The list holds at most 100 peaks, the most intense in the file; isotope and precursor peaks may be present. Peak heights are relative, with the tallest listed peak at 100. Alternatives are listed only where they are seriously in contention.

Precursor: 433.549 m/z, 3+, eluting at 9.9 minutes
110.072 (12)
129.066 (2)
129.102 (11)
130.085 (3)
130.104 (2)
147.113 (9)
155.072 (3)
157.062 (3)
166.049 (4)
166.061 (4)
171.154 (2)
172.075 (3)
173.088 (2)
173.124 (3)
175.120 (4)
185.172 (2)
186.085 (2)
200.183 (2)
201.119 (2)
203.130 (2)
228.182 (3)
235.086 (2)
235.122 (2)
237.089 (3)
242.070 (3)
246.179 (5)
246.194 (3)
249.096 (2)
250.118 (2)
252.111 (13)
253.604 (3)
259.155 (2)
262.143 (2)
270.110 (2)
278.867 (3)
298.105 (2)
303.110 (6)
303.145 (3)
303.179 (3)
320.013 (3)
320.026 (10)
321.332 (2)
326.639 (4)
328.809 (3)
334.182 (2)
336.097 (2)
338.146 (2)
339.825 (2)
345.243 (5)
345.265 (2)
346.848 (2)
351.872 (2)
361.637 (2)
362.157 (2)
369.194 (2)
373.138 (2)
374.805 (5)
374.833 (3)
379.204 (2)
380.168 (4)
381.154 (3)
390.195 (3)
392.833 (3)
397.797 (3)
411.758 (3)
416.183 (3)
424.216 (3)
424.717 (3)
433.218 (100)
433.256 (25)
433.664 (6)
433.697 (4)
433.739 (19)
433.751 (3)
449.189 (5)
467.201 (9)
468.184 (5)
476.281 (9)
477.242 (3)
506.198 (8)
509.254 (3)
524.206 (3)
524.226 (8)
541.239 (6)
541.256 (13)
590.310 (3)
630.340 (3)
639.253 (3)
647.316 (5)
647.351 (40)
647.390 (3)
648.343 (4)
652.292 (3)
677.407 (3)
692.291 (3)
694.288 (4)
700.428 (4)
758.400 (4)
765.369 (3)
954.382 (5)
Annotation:
mz,ion
147.11,y1 +K
246.18,y2 +V
345.24,y3 +V
476.28,y4 +M
647.35,y6 +GN
252.11,b2 +NH
380.17,b3 +Q
467.20,b4 +S
524.23,b5 +G
652.29,b6 +Q
326.64,b6^2
954.38,b9 +GNM
129.10,y1-H2O
130.09,y1-NH3
630.34,y6-NH3
758.40,y7-NH3
235.09,b2-NH3
362.16,b3-H2O
449.19,b4-H2O
253.60,b5-H2O^2
303.11,int(GNM)
110.07,H immonium
130.10,y1-H2O 13C
Proposed sequence: NHQSGQGNMVVK
Conf.: 99%
Molecular formula: C52H87N19O18S; Calculated monoisotopic mass: 1297.6197 Da; Cleavages seen: 9 of 11; Precursor neutral mass: 1297.625 Da; Order not shown by the fragments: N1-H2, G7-N8

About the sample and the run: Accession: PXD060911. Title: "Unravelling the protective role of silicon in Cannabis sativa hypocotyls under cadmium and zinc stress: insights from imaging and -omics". Derived from Cannabis sativa. Conditions of this sample: material: hypocotyl; treatment: cadmium + silicon. The peptides come from proteins digested with trypsin. Measured on TripleTOF 6600 (CID).